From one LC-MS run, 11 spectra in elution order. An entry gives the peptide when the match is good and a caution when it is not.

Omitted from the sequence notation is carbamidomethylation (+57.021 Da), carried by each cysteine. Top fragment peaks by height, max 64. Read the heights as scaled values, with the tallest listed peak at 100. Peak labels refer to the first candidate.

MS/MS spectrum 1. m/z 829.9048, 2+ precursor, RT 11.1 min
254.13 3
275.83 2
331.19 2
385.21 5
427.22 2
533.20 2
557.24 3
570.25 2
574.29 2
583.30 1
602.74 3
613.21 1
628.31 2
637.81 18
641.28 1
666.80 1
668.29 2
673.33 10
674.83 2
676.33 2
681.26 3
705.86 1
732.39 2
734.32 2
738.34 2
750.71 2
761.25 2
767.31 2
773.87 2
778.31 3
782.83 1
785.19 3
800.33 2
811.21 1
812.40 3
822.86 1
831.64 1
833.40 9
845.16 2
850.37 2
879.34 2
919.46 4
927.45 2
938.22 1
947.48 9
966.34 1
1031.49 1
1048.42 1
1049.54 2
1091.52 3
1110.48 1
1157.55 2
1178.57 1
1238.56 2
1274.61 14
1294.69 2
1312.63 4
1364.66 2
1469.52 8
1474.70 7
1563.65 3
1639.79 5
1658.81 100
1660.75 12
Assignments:
| m/z | ion |
|---|---|
| 331.19 | y3 |
| 385.21 | b4 |
| 637.81 | y12^2 |
| 673.33 | y13^2 |
| 732.39 | y7 |
| 927.45 | b9 |
| 947.48 | y9 |
| 1031.49 | y10-NH3 |
| 1274.61 | y12 |
| 1474.70 | y14 |
Top candidate: IAEAPETSQQTTAPSK, strong
PTMs: none
Formula: C69H115N19O28
Calculated mass: 1657.8159 Da
Source protein: Rho-GAP domain-containing protein (PDIGIT_LOCUS14050, A0A9W4XU89)

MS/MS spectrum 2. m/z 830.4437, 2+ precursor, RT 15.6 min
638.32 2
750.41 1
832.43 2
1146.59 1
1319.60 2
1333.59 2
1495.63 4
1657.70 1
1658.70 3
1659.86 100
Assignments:
| m/z | ion |
|---|---|
| 638.32 | y6 |
| 750.41 | b7 |
| 1146.59 | y11 |
Top candidate: TDLIAHVSGKPPGPDR, weak

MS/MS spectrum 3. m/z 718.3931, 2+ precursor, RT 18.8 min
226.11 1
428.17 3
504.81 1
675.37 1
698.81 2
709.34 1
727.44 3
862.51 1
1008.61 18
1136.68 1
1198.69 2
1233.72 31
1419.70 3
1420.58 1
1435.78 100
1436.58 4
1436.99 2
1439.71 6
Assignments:
| m/z | ion |
|---|---|
| 428.17 | b4 |
| 504.81 | y9^2 |
| 709.34 | b7 |
| 727.44 | y6 |
| 1008.61 | y9 |
| 1136.68 | y10 |
| 1233.72 | y11 |
| 1435.78 | precursor |
Top candidate: SDPQPALVRPLDK, strong
PTMs: none
Formula: C63H106N18O20
Calculated mass: 1434.7831 Da
Source protein: cysteine--tRNA ligase (PDIGIT_LOCUS7730, A0A9W4UED8)

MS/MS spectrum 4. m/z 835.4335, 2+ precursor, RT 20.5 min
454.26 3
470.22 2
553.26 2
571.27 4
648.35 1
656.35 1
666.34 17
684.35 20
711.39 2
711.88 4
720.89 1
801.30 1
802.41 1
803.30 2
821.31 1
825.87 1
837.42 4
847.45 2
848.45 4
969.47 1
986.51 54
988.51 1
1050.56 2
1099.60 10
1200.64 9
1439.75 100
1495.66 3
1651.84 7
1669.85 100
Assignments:
| m/z | ion |
|---|---|
| 454.26 | int. PAATL |
| 470.22 | b5 |
| 553.26 | b6-H2O |
| 571.27 | b6 |
| 656.35 | a7 |
| 666.34 | b7-H2O |
| 684.35 | b7 |
| 711.39 | y14-H2O^2 |
| 711.88 | y14-NH3^2 |
| 802.41 | y7 |
| 969.47 | b10 |
| 986.51 | y9 |
| 1099.60 | y10 |
| 1200.64 | y11 |
| 1439.75 | y14 |
| 1669.85 | precursor |
Top candidate: TEPAATLPSTQEPTVK, strong
PTMs: none
Formula: C72H120N18O27
Calculated mass: 1668.8570 Da
Source protein: Rho-GAP domain-containing protein (PDIGIT_LOCUS14050, A0A9W4XU89)

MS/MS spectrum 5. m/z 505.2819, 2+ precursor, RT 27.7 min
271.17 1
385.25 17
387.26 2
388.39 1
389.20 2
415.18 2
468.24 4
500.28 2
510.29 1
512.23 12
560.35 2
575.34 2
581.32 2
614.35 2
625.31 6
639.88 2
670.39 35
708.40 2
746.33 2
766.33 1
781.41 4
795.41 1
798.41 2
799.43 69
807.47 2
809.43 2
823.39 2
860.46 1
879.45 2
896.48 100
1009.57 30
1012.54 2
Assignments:
| m/z | ion |
|---|---|
| 271.17 | y2-NH3 |
| 385.25 | y3 |
| 500.28 | y4 |
| 510.29 | b5 |
| 625.31 | b6 |
| 670.39 | y6 |
| 799.43 | y7 |
| 879.45 | y8-NH3 |
| 896.48 | y8 |
| 1009.57 | precursor |
Top candidate: IPEGLDPLR, very strong
PTMs: none
Formula: C45H76N12O14
Calculated mass: 1008.5604 Da
Source protein: Cullin-1 (PDIGIT_LOCUS340, A0A9W4XP14)

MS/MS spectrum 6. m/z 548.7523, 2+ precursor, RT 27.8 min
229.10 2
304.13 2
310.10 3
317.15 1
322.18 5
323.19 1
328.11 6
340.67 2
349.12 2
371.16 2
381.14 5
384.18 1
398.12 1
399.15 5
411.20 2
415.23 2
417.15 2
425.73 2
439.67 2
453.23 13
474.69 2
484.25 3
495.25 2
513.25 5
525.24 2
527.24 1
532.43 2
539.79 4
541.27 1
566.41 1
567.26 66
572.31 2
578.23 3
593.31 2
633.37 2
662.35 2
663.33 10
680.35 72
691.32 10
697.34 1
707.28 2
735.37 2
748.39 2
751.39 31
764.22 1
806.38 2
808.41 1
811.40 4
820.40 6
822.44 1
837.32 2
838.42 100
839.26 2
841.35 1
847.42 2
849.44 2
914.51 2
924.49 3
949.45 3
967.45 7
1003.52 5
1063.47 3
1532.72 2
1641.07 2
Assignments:
| m/z | ion |
|---|---|
| 322.18 | y2 |
| 328.11 | b3-H2O |
| 340.67 | y5^2 |
| 399.15 | b4-H2O |
| 411.20 | y7-NH3^2 |
| 417.15 | b4 |
| 453.23 | y3 |
| 567.26 | y4 |
| 663.33 | y5-NH3 |
| 680.35 | y5 |
| 751.39 | y6 |
| 820.40 | y7-H2O |
| 838.42 | y7 |
| 949.45 | y8-H2O |
| 967.45 | y8 |
Top candidate: EESALNMFR, very strong
PTMs: none
Formula: C46H73N13O16S
Calculated mass: 1095.5019 Da
Source protein: Actin-related protein 2/3 complex subunit (PDIGIT_LOCUS14867, A0A9W4UV15)

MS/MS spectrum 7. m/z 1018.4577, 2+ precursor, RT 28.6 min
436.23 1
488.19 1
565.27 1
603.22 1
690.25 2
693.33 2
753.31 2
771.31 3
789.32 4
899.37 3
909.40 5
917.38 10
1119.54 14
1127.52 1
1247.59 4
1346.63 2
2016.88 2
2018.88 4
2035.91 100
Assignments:
| m/z | ion |
|---|---|
| 436.23 | y4 |
| 488.19 | b5 |
| 565.27 | y5 |
| 603.22 | b6 |
| 690.25 | b7 |
| 693.33 | y7 |
| 771.31 | b8-H2O |
| 789.32 | b8 |
| 899.37 | b9-H2O |
| 909.40 | y9 |
| 917.38 | b9 |
| 1119.54 | y11 |
| 1127.52 | b11 |
| 1247.59 | y12 |
| 2035.91 | precursor |
Top candidate: ADSVDDSVQPISEGAEGFGR, strong
PTMs: none
Formula: C84H130N24O35
Calculated mass: 2034.9130 Da
Source protein: SWIRM-domain-containing protein (PDIGIT_LOCUS7167, A0A9W4XJQ0)

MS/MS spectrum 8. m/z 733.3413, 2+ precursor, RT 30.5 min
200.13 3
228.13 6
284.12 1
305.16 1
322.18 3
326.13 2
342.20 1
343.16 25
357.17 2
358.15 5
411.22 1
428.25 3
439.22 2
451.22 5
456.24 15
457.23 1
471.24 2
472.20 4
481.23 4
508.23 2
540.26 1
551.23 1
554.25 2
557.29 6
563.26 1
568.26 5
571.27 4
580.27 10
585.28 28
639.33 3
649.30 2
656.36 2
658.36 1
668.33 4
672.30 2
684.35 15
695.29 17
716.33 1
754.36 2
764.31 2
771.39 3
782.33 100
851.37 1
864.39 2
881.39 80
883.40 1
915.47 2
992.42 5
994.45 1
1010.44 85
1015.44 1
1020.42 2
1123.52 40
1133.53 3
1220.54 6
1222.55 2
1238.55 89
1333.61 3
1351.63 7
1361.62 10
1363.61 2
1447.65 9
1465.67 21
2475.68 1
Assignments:
| m/z | ion |
|---|---|
| 200.13 | a2 |
| 228.13 | b2 |
| 305.16 | y2-NH3 |
| 322.18 | y2 |
| 326.13 | b3-NH3 |
| 342.20 | int. IDL |
| 343.16 | b3 |
| 358.15 | int. DLE |
| 428.25 | a4 |
| 439.22 | b4-NH3 |
| 451.22 | y3 |
| 456.24 | b4 |
| 457.23 | int. DLEV |
| 471.24 | int. IDLE |
| 557.29 | a5 |
| 568.26 | b5-NH3 |
| 580.27 | y4 |
| 585.28 | b5 |
| 656.36 | a6 |
| 684.35 | b6 |
| 695.29 | y5 |
| 754.36 | b7-NH3 |
| 764.31 | y6-H2O |
| 771.39 | b7 |
| 782.33 | y6 |
| 881.39 | y7 |
| 992.42 | y8-H2O |
| 1010.44 | y8 |
| 1015.44 | b9 |
| 1123.52 | y9 |
| 1220.54 | y10-H2O |
| 1238.55 | y10 |
| 1333.61 | y11-H2O |
| 1351.63 | y11 |
| 1465.67 | precursor |
Top candidate: NIDLEVSDEEFR, very strong
PTMs: none
Formula: C62H96N16O25
Calculated mass: 1464.6733 Da
Source protein: Polyadenylate-binding protein (PDIGIT_LOCUS3702, A0A9W4U8A2)

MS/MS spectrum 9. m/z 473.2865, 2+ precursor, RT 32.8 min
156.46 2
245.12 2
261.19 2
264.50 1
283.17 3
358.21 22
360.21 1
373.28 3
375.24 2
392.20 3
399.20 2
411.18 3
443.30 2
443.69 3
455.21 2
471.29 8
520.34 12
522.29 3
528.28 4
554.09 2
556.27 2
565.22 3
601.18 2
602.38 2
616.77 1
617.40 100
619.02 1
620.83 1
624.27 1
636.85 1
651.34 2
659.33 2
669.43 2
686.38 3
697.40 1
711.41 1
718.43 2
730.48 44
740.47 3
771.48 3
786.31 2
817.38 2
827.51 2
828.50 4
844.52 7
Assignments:
| m/z | ion |
|---|---|
| 358.21 | int. IPF |
| 373.28 | y3 |
| 471.29 | int. IPFL |
| 520.34 | y4 |
| 556.27 | b5-NH3 |
| 617.40 | y5 |
| 686.38 | b6 |
| 730.48 | y6 |
| 827.51 | y7-NH3 |
| 844.52 | y7 |
Top candidate: TNIPFLLK, very strong
PTMs: none
Formula: C46H76N10O11
Calculated mass: 944.5695 Da
Source protein: Pyruvate carboxylase (PDIGIT_LOCUS14674, A0A9W4UVI6)

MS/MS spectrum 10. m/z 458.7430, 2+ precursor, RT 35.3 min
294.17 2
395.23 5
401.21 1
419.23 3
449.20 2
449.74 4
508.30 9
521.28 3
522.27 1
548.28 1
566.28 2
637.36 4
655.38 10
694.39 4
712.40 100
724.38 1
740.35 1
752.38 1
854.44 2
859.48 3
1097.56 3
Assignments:
| m/z | ion |
|---|---|
| 294.17 | y2 |
| 395.23 | y3 |
| 419.23 | int. GFLT |
| 449.74 | precursor-H2O^2 |
| 508.30 | y4 |
| 522.27 | b5 |
| 637.36 | y5-H2O |
| 655.38 | y5 |
| 694.39 | y6-H2O |
| 712.40 | y6 |
| 752.38 | b7-H2O |
| 859.48 | y7 |
Top candidate: GFGFLTFK, very strong
PTMs: none
Formula: C47H65N9O10
Calculated mass: 915.4854 Da
Source protein: RRM domain-containing protein (PDIGIT_LOCUS8409, A0A9W4XKI8)

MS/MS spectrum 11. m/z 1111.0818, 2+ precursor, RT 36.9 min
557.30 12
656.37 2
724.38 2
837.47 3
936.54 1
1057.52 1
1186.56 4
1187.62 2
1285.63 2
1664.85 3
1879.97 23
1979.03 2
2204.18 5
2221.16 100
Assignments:
| m/z | ion |
|---|---|
| 557.30 | y5 |
| 656.37 | y6 |
| 724.38 | b7 |
| 837.47 | b8 |
| 936.54 | b9 |
| 1057.52 | y10 |
| 1186.56 | y11 |
| 1285.63 | y12 |
| 1664.85 | b16 |
| 1879.97 | y18 |
| 1979.03 | y19 |
| 2221.16 | precursor |
Top candidate: EIVPGDIIVVEEGNTVPADVR, strong
PTMs: none
Formula: C97H161N25O34
Calculated mass: 2220.1638 Da
Source protein: Plasma membrane ATPase (PDIGIT_LOCUS4221, A0A9W4U9B9)

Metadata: This sample is of Periconia digitata origin. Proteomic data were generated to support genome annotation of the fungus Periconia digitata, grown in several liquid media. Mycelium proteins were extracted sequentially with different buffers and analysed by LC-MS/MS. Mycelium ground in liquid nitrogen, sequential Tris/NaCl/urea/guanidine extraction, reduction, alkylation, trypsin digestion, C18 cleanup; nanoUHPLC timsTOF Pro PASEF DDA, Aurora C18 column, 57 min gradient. Sample conditions: strain: Y3 (CNCM I-4278); material: mycelium. Enzyme used for proteolysis: trypsin. Analysis was carried out on timsTOF Pro.